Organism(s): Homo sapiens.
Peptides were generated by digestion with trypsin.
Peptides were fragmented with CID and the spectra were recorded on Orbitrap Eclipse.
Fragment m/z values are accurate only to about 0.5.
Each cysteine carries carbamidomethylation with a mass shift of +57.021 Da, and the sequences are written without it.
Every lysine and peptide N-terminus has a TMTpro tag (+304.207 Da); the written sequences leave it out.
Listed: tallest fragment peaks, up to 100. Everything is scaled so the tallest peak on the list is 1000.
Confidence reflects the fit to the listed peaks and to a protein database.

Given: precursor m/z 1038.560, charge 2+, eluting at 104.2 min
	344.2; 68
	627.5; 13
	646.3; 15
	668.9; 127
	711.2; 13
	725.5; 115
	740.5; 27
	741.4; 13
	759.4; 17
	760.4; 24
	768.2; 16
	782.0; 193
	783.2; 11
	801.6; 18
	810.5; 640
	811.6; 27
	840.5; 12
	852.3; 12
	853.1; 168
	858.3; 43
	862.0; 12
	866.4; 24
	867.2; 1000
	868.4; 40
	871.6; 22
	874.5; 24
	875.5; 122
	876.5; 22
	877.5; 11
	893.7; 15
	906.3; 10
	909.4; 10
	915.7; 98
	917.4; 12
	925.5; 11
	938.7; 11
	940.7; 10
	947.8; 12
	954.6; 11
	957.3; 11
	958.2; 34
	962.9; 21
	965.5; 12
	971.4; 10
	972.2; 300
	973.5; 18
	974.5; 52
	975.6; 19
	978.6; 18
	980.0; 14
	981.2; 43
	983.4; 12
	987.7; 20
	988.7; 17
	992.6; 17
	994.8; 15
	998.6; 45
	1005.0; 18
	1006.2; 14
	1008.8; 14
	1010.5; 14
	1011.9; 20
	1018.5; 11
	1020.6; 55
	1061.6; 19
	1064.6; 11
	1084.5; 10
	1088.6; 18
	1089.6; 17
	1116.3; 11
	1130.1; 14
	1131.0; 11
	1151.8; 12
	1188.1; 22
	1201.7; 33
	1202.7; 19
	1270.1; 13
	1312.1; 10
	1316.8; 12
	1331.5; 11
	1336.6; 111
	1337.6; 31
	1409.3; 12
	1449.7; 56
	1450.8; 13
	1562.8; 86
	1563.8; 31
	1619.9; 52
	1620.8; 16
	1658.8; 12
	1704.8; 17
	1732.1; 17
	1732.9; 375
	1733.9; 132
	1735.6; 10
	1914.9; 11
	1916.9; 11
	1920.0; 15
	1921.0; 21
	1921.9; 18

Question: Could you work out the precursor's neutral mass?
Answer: 2075.105 Da. Working: subtract the proton mass 1.00728 from the m/z, then multiply by 2.

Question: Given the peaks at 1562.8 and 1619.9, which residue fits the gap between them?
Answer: The interval measures 57.1 and matches glycine (G), residue mass 57.0.

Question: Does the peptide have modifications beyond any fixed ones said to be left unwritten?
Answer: No, none to report.

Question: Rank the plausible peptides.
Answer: RLWDVSCDLLGLPID
Assignment confidence: secure
Close rivals: none close

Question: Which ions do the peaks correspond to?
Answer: 344.2 [y3]; 668.9 [b8 2+]; 725.5 [b9 2+]; 740.5 [y7]; 741.4 [y7 iso1]; 760.4 [b3]; 782.0 [b10 2+]; 810.5 [b11 2+]; 867.2 [b12 2+]; 875.5 [b4]; 876.5 [b4 iso1]; 915.7 [b13 2+]; 972.2 [b14 2+]; 974.5 [b5]; 975.6 [b5 iso1]; 1201.7 [y11]; 1202.7 [y11 iso1]; 1336.6 [b8]; 1337.6 [b8 iso1]; 1449.7 [b9]; 1450.8 [b9 iso1]; 1562.8 [b10]; 1563.8 [b10 iso1]; 1619.9 [b11]; 1620.8 [b11 iso1]; 1732.9 [b12]; 1733.9 [b12 iso1]